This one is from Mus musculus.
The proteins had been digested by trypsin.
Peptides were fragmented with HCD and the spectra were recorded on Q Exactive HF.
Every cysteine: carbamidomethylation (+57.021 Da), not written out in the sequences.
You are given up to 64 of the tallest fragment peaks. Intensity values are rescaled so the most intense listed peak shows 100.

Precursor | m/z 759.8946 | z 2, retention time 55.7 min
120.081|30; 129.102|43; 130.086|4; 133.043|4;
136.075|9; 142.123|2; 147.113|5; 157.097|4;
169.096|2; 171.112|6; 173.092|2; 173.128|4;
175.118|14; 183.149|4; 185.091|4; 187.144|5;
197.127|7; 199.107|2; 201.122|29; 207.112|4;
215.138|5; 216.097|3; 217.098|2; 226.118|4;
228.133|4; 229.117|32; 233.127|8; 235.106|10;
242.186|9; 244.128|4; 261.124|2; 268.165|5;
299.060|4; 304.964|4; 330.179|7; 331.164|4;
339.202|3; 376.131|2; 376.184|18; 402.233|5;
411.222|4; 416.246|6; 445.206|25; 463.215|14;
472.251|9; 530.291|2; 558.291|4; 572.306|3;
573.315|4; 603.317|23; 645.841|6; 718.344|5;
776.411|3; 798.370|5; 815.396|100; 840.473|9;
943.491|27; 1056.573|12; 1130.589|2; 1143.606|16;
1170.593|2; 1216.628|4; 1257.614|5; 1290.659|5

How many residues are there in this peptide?
Length: 13 residues.

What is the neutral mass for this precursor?
In daltons, 1517.775, from (m/z − 1.00728) × 2.

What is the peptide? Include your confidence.
DLFSLKPDQSNVR - firm, 99%

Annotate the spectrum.
815.396 (y7+); 229.117 (b2+); 120.081 (imm F); 201.122 (a2+); 943.491 (y8+); 445.206 (b4-H2O+); 603.317 (y5+); 376.184 (b3+); 1143.606 (y10+); 463.215 (b4+); 175.118 (y1+); 1056.573 (y9+); 235.106 (internal FS); 472.251 (y8++); 242.186 (internal LK); 645.841 (y11++); 798.370 (y7-NH3+); 718.344 (y6+); 558.291 (b5-H2O+); 207.112 (internal FS-CO); 216.097 (internal QS); 572.306 (y10++); 217.098 (internal FS-H2O)